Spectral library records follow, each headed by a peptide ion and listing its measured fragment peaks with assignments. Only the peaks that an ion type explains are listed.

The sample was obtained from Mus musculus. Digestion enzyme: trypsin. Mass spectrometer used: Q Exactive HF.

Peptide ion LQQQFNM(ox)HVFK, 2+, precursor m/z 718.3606
• 101.071 / 32.5 [Q immonium]
• 110.071 / 11.2 [H immonium]
• 120.081 / 9.9 [F immonium]
• 129.102 / 26.5 [y1-H2O]
• 147.112 / 38.0 [y1]
• 214.155 / 9.9 [a2]
• 225.123 / 38.0 [b2-NH3]
• 242.149 / 100.0 [b2]
• 257.123 / 33.5 [int QQ]
• 294.181 / 61.2 [y2]
• 370.207 / 23.1 [b3]
• 530.307 / 21.4 [y4]
• 589.278 / 45.0 [y9-NH3(2+)]
• 653.305 / 23.0 [y10-NH3(2+)]
• 677.341 / 11.8 [y5]
• 791.387 / 19.2 [y6]
• 874.451 / 18.1 [y7-CH4SO]
• 938.448 / 30.6 [y7]
• 1066.508 / 24.7 [y8]
• 1130.569 / 11.2 [y9-CH4SO]
• 1177.541 / 11.0 [y9-NH3]
• 1194.566 / 29.1 [y9]
Assignment confidence: 0.99

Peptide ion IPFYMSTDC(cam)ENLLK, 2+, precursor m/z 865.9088
• 120.081 / 100.0 [F immonium]
• 129.102 / 16.0 [y1-H2O]
• 130.086 / 19.9 [y1-NH3]
• 136.075 / 67.7 [Y immonium]
• 147.112 / 45.9 [y1]
• 183.149 / 23.4 [a2]
• 211.143 / 59.0 [b2]
• 217.133 / 74.7 [int PF-CO]
• 245.127 / 93.2 [int PF]
• 408.190 / 74.2 [int PFY]
• 809.364 / 26.2 [y13(2+)]
• 955.418 / 17.6 [b8]
• 992.468 / 21.6 [y8]
• 1079.501 / 99.4 [y9]
• 1210.541 / 84.9 [y10]
• 1373.596 / 75.3 [y11]
• 1520.672 / 16.7 [y12]
• 1521.676 / 18.7 [y12 M+1]
Assignment confidence: 0.99

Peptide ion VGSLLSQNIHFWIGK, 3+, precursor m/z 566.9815
• 120.081 / 22.6 [F immonium]
• 129.102 / 55.6 [a2]
• 147.113 / 16.7 [y1]
• 157.097 / 66.9 [b2]
• 159.091 / 15.8 [W immonium]
• 173.128 / 70.1 [int SL-CO]
• 201.123 / 24.1 [int SL]
• 204.134 / 100.0 [y2]
• 216.097 / 13.7 [int SQ]
• 240.134 / 43.7 [int GSL-H2O]
• 244.129 / 19.0 [b3]
• 258.145 / 17.1 [int GSL]
• 317.218 / 22.7 [y3]
• 503.296 / 15.0 [y4]
• 571.809 / 12.0 [y9(2+)]
• 615.324 / 85.3 [y10(2+)]
• 650.362 / 21.7 [y5]
• 671.864 / 39.5 [y11(2+)]
• 787.422 / 37.3 [y6]
• 791.424 / 13.9 [y14-H2O(2+)]
• 1229.638 / 54.8 [y10]
Assignment confidence: 0.99

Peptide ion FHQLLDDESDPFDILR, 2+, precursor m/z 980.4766
• 110.071 / 16.2 [H immonium]
• 120.081 / 23.2 [F immonium]
• 175.119 / 13.7 [y1]
• 242.150 / 4.6 [int QL]
• 257.140 / 10.8 [a2]
• 266.124 / 9.7 [int HQ]
• 285.134 / 100.0 [b2]
• 288.205 / 3.3 [y2]
• 396.165 / 3.4 [b3-NH3]
• 401.286 / 19.3 [y3]
• 413.192 / 59.2 [b3]
• 526.277 / 21.3 [b4]
• 639.362 / 11.5 [b5]
• 760.435 / 76.5 [y6]
• 962.485 / 10.6 [y8]
• 971.954 / 12.5 [precursor-NH3(2+)]
• 1091.521 / 5.8 [y9]
• 1434.672 / 20.0 [y12]
• 1547.742 / 19.2 [y13]
Assignment confidence: 0.99

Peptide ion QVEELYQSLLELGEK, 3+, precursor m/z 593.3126
• 101.071 / 22.9 [a1]
• 129.102 / 11.1 [y1-H2O]
• 136.076 / 100.0 [Y immonium]
• 147.113 / 12.3 [y1]
• 173.129 / 10.6 [int SL-CO]
• 183.112 / 19.0 [int SL-H2O]
• 200.139 / 8.3 [a2]
• 201.123 / 4.0 [int SL]
• 243.133 / 11.5 [int EL]
• 259.092 / 13.1 [int EE]
• 292.129 / 9.8 [int YQ]
• 300.154 / 4.2 [int ELG]
• 333.176 / 26.1 [y3]
• 340.149 / 4.3 [b3-NH3]
• 446.260 / 22.4 [y4]
• 468.208 / 10.0 [b4-H2O]
• 469.194 / 9.0 [b4-NH3]
• 486.217 / 10.9 [b4]
• 575.302 / 22.8 [y5]
• 581.289 / 16.7 [b5-H2O]
• 599.301 / 20.9 [b5]
• 688.388 / 42.4 [y6]
• 762.371 / 7.4 [b6]
• 801.466 / 14.4 [y7]
• 888.497 / 23.9 [y8]
• 999.530 / 4.2 [y9-NH3]
Assignment confidence: 0.99